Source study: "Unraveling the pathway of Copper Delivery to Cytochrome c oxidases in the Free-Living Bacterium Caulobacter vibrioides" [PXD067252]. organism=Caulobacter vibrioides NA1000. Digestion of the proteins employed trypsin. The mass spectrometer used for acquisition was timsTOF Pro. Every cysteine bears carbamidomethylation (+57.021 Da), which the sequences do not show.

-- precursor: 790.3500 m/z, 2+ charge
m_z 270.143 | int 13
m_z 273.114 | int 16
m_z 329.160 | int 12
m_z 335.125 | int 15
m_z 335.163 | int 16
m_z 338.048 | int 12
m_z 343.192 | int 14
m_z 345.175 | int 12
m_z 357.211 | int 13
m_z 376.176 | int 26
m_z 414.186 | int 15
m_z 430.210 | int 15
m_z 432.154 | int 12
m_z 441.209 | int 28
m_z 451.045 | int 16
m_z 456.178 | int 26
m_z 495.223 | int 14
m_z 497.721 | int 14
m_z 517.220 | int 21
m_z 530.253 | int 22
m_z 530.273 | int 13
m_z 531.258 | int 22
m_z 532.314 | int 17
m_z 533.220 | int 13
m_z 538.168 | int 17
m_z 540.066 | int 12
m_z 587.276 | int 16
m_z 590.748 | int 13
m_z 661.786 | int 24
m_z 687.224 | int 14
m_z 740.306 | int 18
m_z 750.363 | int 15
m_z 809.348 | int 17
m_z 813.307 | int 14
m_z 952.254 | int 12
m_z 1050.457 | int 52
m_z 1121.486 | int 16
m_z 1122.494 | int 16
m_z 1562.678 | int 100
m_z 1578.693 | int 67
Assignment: ASVSNAGPSAGM[+15.9949]SADGGK (0.90)
Calculated mass: 1578.6944 Da; Share of listed intensity explained: 30%; Cleavages seen: 7 of 17; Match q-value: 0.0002; Protein: Glucose/fructose transport protein (CCNA_00857, A0A0H3C6H3); Order taken from the database: A1-V3, P8-S9, A10-A14, D15-K18
Identified fragments:
m/z 376.18: y4
m/z 809.35: y9
m/z 1050.46: y12
m/z 1121.49: y13
m/z 661.79: y15^2+
m/z 345.18: b4
m/z 530.25: b6
m/z 587.28: b7
m/z 517.22: y6-NH3
m/z 441.21: b5-H2O
m/z 1122.49: y13 M+1